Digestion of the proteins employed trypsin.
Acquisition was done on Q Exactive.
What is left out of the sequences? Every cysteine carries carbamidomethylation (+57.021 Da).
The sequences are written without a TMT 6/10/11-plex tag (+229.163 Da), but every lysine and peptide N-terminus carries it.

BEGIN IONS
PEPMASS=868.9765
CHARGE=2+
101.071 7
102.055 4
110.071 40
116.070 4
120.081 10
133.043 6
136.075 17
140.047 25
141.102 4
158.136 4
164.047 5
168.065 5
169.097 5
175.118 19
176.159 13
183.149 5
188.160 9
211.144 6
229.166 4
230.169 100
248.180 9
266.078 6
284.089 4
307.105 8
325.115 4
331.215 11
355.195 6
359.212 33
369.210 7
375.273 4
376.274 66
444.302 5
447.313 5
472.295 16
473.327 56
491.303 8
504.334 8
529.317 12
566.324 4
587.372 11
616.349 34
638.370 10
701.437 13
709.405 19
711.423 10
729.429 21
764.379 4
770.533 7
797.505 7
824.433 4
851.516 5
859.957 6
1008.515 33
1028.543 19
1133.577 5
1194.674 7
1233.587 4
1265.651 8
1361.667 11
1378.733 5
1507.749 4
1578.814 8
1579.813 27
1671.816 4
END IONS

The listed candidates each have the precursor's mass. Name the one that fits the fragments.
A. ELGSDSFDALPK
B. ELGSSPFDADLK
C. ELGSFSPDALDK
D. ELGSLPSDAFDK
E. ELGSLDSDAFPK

Answer: D
Matches (b and y ions) = 9 for A, 9 for B, 10 for C, 15 for D and 11 for E.

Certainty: 99%
Peak annotations: 102.055 imm(E), 120.081 imm(F), 183.149 int. LP-CO, 211.144 int. LP, 230.169 cleaved tag, 331.215 a1, 355.195 int. GSLP, 359.212 b1, 376.274 y1, 444.302 a2, 472.295 b2, 491.303 y2, 529.317 b3, 616.349 b4, 638.370 y3, 701.437 a5, 709.405 y4, 711.423 b5-H2O, 729.429 b5, 824.433 y5, 1008.515 y7, 1028.543 b8, 1265.651 y10, 1361.667 b11, 1378.733 y11